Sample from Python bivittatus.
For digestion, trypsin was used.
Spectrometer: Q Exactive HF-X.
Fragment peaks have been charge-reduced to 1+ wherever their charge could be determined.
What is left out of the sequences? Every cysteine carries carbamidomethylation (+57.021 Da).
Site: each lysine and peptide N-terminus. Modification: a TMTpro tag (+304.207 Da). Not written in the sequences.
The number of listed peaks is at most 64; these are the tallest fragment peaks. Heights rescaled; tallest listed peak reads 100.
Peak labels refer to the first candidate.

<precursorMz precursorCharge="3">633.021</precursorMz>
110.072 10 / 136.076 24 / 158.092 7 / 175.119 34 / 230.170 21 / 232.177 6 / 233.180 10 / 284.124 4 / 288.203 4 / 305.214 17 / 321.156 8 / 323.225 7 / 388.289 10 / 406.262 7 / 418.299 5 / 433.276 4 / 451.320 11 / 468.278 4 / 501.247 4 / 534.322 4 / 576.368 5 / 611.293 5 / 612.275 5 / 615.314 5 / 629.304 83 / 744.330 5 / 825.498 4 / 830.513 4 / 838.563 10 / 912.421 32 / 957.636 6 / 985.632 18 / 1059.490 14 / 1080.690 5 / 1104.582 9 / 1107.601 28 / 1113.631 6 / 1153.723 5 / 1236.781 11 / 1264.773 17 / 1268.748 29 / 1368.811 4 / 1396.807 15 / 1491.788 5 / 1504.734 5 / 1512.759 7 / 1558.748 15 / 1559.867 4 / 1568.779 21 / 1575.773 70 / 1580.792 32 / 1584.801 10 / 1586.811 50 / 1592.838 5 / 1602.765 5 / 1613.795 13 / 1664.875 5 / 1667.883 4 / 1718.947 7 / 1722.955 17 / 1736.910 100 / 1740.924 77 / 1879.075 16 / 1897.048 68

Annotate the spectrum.
175.12: y1 +R, 501.25: y3 +YY, 629.30: y4 +Q, 744.33: y5 +D, 912.42: y7 +PA, 1059.49: y8 +F, 1491.79: y9 +K, 406.26: b1 +T, 838.56: b2 +K, 985.63: b3 +F, 1153.72: b5 +PA, 1268.75: b6 +D, 1396.81: b7 +Q, 1559.87: b8 +Y, 158.09: y1-NH3, 321.16: y2-NH3, 611.29: y4-H2O, 612.28: y4-NH3, 957.64: a3, 1368.81: a7, 1897.05: precursor, 284.12: PAD internal, 136.08: immonium Y, 305.21: cleaved tag

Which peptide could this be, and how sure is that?
TKFPADQYYR - firm

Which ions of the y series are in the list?
y1, y3, y4, y5, y7, y8 and y9.